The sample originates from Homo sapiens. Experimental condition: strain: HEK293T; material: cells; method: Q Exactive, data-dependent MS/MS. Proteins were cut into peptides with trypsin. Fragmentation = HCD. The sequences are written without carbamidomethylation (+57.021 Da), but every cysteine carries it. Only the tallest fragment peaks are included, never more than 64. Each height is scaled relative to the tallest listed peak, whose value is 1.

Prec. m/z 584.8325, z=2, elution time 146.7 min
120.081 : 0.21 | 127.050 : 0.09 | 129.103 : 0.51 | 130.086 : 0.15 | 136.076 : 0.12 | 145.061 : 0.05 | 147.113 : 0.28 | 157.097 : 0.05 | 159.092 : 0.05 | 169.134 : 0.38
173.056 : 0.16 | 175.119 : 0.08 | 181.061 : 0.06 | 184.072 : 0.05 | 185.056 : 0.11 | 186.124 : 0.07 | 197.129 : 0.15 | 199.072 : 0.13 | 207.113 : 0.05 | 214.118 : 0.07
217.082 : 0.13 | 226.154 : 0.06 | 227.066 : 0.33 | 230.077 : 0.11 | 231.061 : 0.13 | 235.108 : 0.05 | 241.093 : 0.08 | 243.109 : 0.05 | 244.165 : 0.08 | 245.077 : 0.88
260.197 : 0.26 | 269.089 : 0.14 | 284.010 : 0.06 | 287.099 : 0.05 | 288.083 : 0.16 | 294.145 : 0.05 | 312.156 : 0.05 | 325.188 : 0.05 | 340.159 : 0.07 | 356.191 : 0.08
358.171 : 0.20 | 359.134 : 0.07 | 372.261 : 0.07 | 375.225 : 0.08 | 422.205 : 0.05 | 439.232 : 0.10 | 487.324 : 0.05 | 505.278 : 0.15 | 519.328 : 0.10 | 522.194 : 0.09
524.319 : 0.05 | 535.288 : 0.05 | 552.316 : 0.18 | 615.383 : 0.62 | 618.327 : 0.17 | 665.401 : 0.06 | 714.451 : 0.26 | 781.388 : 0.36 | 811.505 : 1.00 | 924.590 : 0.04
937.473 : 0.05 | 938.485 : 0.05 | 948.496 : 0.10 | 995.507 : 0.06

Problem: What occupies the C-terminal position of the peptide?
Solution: K, lysine.

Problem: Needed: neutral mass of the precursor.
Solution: A neutral mass of 1167.650 Da follows from (m/z − 1.00728) × 2.

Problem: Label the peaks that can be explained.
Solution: y1 (147.113) | y2 (260.197) | y4 (487.324) | y6 (615.383) | y7 (714.451) | y8 (811.505) | y9 (924.590) | b2 (245.077) | y1-H2O (129.103) | y1-NH3 (130.086) | b2-H2O (227.066) | a2 (217.082) | internal VG (157.097) | internal PV-CO (169.134) | internal PV (197.129) | internal GAN (243.109) | internal PVGA (325.188) | internal GANI (356.191) | internal PVGAN (439.232) | internal PVGANI (552.316)

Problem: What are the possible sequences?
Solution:
- EDLPVGANILK	0.99

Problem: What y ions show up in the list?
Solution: y1, y2, y4, y6, y7, y8 and y9.

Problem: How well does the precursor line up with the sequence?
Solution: The theoretical value, m/z 584.8322, yields a relative error of +0.4 ppm.

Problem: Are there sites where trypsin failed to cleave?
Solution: None were missed.